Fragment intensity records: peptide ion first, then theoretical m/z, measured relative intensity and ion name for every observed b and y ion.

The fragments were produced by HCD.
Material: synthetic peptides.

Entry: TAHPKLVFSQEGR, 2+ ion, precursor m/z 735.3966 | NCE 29
173.092 1 b2
175.119 2 y1
232.140 6 y2
310.151 80 b3
361.183 1 y3
407.204 1 b4
489.242 1 y4
532.298 1 y9 2+
535.299 3 b5
576.274 4 y5
580.825 29 y10 2+
619.830 1 b11 2+
648.383 3 b6
649.354 45 y11 2+
684.873 3 y12 2+
723.342 10 y6
747.451 4 b7
822.410 12 y7
894.520 1 b8
935.495 13 y8
1063.589 9 y9
1160.642 100 y10
1238.653 2 b11
1295.674 1 b12
1297.701 1 y11

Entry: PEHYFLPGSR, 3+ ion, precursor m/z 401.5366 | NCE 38
175.119 18 y1
182.584 1 b3 2+
208.616 18 y4 2+
227.103 2 b2
262.151 4 y2
264.116 2 b4 2+
319.172 34 y3
337.650 1 b5 2+
364.162 43 b3
416.225 100 y4
527.225 16 b4
529.309 5 y5
674.293 4 b5
676.378 1 y6
839.441 1 y7

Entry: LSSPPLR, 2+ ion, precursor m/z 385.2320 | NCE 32
175.119 34 y1
201.123 9 b2
241.658 22 y4 2+
285.174 1 y5 2+
288.203 5 y2
385.256 100 y3
482.309 43 y4
569.341 50 y5
656.373 57 y6

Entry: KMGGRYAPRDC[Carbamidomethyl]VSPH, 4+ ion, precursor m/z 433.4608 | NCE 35
156.077 57 y1
170.584 1 y3 2+
253.130 23 y2
260.143 1 b2
265.647 1 b5 2+
300.134 2 y5 2+
323.152 1 y8 3+
340.162 4 y3
374.186 1 b4
378.194 1 b10 3+
382.697 1 b7 2+
431.224 1 b8 2+
431.538 3 b11 3+
439.230 1 y4
453.219 1 y11 3+
464.561 2 b12 3+
472.226 1 y12 3+
484.224 5 y8 2+
491.233 36 y13 3+
493.571 3 b13 3+
519.743 2 y9 2+
534.914 100 y14 3+
599.261 2 y5
601.275 9 y10 2+
646.803 1 b11 2+
696.337 1 b12 2+
714.288 1 y6
739.853 1 b13 2+